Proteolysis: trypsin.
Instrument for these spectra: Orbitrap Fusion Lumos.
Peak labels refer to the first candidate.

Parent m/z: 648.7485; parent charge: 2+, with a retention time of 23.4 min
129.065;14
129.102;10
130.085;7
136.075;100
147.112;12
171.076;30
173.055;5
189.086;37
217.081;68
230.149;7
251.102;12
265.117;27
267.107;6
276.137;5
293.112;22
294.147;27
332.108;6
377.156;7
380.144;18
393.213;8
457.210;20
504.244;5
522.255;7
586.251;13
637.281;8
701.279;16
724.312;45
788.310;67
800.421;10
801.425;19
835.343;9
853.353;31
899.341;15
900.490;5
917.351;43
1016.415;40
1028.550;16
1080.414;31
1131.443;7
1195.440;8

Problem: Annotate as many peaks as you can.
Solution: y1 147.112, y2 294.147, y3 457.210, y4 586.251, y5 701.279, y6 788.310, y7 917.351, y8 1080.414, y9 1195.440, b2 217.081, b3 380.144, y1-H2O 129.102, y1-NH3 130.085, y2-CH4SO 230.149, y2-H2O 276.137, y3-CH4SO 393.213, y4-CH4SO 522.255, y5-CH4SO 637.281, y6-CH4SO 724.312, y7-CH4SO 853.353, y7-H2O 899.341, y8-CH4SO 1016.415, y9-CH4SO 1131.443, a2 189.086, YE-CO internal 265.117, YE internal 293.112, ESD internal 332.108, immonium Y 136.075

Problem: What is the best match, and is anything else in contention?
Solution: TDYESDEYM(ox)K
Probability correct: 0.99

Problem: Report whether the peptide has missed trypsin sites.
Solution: Zero missed sites.